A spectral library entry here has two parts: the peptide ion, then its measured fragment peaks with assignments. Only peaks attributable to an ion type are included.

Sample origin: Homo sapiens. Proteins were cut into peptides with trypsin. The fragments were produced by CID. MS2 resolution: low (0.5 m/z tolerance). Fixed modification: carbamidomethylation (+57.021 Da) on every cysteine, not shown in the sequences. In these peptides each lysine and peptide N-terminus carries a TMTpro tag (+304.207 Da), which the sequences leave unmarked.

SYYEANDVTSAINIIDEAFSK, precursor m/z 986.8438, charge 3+
451.48 63 y1
452.39 13 y1 iso1
538.45 85 y2
539.46 19 y2 iso1
685.57 84 y3
686.53 33 y3 iso1
718.44 13 b3
744.42 26 b11-H2O 2+
756.57 36 y4
757.61 15 y4 iso1
809.93 14 b12 2+
847.52 13 b4
885.64 15 y5
923.53 100 b14 2+
1000.62 30 y6
1001.59 21 y6 iso1
1113.68 38 y7
1114.68 28 y7 iso1
1129.58 14 b7-H2O
1137.59 30 b18 2+
1147.53 14 b7
1246.55 52 b8
1247.59 32 b8 iso1
1340.78 18 y9
1341.75 16 y9 iso1
1347.65 21 b9
1348.64 18 b9 iso1
1505.67 13 b11
1506.69 14 b11 iso1
1618.83 45 b12
1619.80 51 b12 iso1
How sure: near certain, 99%

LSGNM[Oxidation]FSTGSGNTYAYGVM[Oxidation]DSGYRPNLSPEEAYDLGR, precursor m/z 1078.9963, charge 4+
412.21 37 y7 2+ or b5 2+
676.38 26 b4
808.87 34 y14 2+
823.45 54 y7 or b5
919.42 20 y16 2+
962.96 18 y17 2+
970.50 72 b6
971.51 40 b6 iso1
1049.53 41 y9
1057.45 44 b7
1136.50 20 y10
1158.53 40 b8
1159.53 35 b8 iso1
1171.99 100 y21 2+
1253.53 76 y22 2+
1289.06 85 y23 2+
1370.59 97 y24 2+
1421.12 23 y25 2+
1427.59 21 b24 2+
1460.71 18 y13
1478.15 19 y26 2+
1506.59 30 y27 2+
1578.61 28 y29 2+
How sure: near certain, 99%

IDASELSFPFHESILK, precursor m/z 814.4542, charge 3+
418.25 10 b1
451.32 61 y1
515.80 15 y6 2+
533.27 40 b2
564.41 100 y2
565.31 14 y2 iso1
637.81 36 y8 2+
677.41 27 y3
711.36 24 y9 2+
764.51 66 y4
765.52 19 y4 iso1
774.86 28 b11 2+
820.42 16 b5
839.36 45 b12 2+
882.88 38 b13 2+
893.53 53 y5
894.45 21 y5 iso1
930.44 43 b14-H2O 2+
933.50 23 b6
939.39 33 b14 2+
954.93 17 y14 2+
995.99 40 b15 2+
1002.52 26 b7-H2O
1012.54 10 y15 2+ or y6-H2O
1020.56 19 b7
1030.55 17 y6
1149.58 56 b8-H2O
1150.57 24 b8-H2O iso1
1167.59 34 b8
1274.71 29 y8
1275.67 12 y8 iso1
1411.71 20 b10
How sure: near certain, 99%

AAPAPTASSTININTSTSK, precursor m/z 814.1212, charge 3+
376.27 10 b1
447.28 9 b2
451.31 54 y1
452.31 6 y1 iso1
486.27 14 b8 2+
538.37 46 y2
539.34 8 y2 iso1
571.31 13 b10-H2O 2+
615.41 24 b4
627.86 53 b11-H2O 2+
636.84 7 b11 2+
639.41 34 y3
640.33 8 y3 iso1
693.84 7 b12 2+
726.46 30 y4
750.37 100 b13 2+
805.46 7 y13-H2O 2+
827.52 17 y5
857.94 55 b15 2+
884.49 10 b7
892.45 18 b16-H2O 2+
923.53 18 y6-H2O
941.56 58 y6
942.48 13 y6 iso1
942.92 13 b17-H2O 2+
971.55 6 b8
986.47 28 b18-H2O 2+
1054.59 10 y7
1168.65 20 y8
1169.62 7 y8 iso1
1272.68 21 b11
1273.61 11 b11 iso1
1499.80 8 b13
How sure: near certain, 99%